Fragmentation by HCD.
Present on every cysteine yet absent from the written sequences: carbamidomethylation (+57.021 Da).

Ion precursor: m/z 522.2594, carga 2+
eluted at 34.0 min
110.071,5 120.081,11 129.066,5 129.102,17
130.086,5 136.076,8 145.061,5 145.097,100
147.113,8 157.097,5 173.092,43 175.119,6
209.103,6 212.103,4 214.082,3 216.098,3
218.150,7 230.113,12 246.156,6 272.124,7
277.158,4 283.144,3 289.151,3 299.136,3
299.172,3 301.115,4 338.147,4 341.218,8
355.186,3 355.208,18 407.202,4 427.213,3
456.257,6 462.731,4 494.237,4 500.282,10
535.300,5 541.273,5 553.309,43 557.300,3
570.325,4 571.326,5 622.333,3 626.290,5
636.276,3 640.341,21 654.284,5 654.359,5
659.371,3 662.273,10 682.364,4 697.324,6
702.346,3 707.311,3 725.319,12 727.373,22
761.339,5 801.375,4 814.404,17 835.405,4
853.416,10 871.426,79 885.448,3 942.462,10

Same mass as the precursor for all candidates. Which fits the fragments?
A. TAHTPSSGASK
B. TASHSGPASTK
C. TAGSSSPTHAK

C fits best. Matched b and y ions by option: 4 for A, 4 for B and 13 for C.

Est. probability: 0.99
Annotation: 147.113 (y1) | 218.150 (y2) | 355.208 (y3) | 456.257 (y4) | 553.309 (y5) | 277.158 (y5(2+)) | 640.341 (y6) | 727.373 (y7) | 814.404 (y8) | 871.426 (y9) | 942.462 (y10) | 173.092 (b2) | 230.113 (b3) | 129.102 (y1-H2O) | 130.086 (y1-NH3) | 535.300 (y5-H2O) | 622.333 (y6-H2O) | 355.186 (y7-H2O(2+)) | 853.416 (y9-H2O) | 427.213 (y9-H2O(2+)) | 462.731 (y10-H2O(2+)) | 212.103 (b3-H2O) | 299.136 (b4-H2O) | 145.097 (a2) | 129.066 (internal AG) | 145.061 (internal GS) | 209.103 (internal HA) | 216.098 (internal AGS) | 272.124 (internal SSP) | 407.202 (internal PTHA) | 110.071 (immonium H)